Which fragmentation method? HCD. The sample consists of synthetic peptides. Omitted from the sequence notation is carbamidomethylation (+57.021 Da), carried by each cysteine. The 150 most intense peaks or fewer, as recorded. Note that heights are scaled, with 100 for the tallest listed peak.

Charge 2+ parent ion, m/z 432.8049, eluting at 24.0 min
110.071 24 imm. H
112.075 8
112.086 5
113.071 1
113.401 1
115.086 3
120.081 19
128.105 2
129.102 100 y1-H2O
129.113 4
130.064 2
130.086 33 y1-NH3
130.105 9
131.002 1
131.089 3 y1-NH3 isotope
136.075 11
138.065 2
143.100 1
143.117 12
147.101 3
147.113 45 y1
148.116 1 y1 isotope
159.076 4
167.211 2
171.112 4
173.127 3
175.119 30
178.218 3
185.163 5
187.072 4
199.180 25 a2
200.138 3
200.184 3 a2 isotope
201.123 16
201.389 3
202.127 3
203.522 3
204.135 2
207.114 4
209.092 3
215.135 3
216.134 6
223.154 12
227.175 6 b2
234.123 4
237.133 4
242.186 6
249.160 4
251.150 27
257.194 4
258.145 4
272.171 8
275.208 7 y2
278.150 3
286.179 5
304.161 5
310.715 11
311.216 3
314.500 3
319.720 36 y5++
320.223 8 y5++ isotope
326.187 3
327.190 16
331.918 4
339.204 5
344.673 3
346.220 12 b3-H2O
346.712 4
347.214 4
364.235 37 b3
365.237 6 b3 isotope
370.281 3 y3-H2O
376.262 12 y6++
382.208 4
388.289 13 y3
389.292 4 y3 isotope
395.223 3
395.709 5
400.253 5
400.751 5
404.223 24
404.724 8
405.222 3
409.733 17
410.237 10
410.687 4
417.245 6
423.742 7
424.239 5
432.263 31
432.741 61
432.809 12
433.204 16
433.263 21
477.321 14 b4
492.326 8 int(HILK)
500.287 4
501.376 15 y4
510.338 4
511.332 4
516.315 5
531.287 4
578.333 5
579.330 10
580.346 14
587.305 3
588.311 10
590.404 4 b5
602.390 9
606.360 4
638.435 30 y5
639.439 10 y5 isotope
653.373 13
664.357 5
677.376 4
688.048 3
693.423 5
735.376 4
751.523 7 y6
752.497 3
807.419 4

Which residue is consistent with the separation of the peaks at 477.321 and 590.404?
Observed difference: 113.083. Matching residue: leucine or isoleucine (L/I). Residue mass: 113.084.

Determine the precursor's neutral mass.
863.595 Da, where the mass equals 2 times (m/z − 1.00728).

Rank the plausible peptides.
LLHILKK
Assignment confidence: 99%